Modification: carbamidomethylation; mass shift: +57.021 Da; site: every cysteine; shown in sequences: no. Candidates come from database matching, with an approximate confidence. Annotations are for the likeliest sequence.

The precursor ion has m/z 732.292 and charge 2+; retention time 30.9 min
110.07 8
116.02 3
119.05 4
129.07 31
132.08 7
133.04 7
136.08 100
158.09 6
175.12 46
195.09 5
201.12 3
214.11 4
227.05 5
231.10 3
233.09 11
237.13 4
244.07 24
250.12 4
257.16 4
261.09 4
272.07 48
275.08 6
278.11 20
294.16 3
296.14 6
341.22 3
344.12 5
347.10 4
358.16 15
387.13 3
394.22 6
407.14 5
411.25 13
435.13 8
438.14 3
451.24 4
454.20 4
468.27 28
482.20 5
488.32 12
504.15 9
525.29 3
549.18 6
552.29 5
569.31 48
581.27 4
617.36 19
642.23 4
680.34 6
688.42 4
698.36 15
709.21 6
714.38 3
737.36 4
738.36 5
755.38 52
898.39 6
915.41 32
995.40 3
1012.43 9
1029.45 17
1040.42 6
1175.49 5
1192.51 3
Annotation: y1 175.12, y3 411.25, y4 468.27, y5 569.31, y6 698.36, y7 755.38, y8 915.41, y9 1029.45, y10 1192.51, b2 272.07, b3 435.13, b4 549.18, b5 709.21, y1-NH3 158.09, y2-NH3 257.16, y3-NH3 394.22, y4-NH3 451.24, y5-NH3 552.29, y6-H2O 680.34, y7-H2O 737.36, y7-NH3 738.36, y8-NH3 898.39, y9-NH3 1012.43, y10-NH3 1175.49, a2 244.07, a3 407.14, int. GH 195.09, int. ET 231.10, int. HV 237.13, int. YN-CO 250.12, int. NC 275.08, int. YN 278.11, int. GHV 294.16, int. TGH 296.14, int. CGE 347.10, int. CYN 438.14, imm H 110.07, imm C(cam) 133.04, imm Y 136.08
Leading candidate: [Gln->pyro-Glu]-QCYNCGETGHVR (0.99)
PTMs: cyclisation to pyroglutamate on the N-terminus
Chemical formula: C58H86N20O21S2
Monoisotopic mass: 1462.5718 Da
Share of listed intensity explained: 77%
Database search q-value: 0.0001
Species: Saccharomyces cerevisiae

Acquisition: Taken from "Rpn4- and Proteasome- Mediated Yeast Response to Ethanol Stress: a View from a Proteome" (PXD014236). Source organism: Saccharomyces cerevisiae. Baker's yeast strains (wild type, RPN4 deletion, and reduced-proteasome PRE1 promoter mutant) were exposed briefly to ethanol. The proteomes were compared to see how the ubiquitin-proteasome system and Rpn4 shape the ethanol stress response. The sample: medium: YPD. Digestion: trypsin. Data were collected on Q Exactive HF.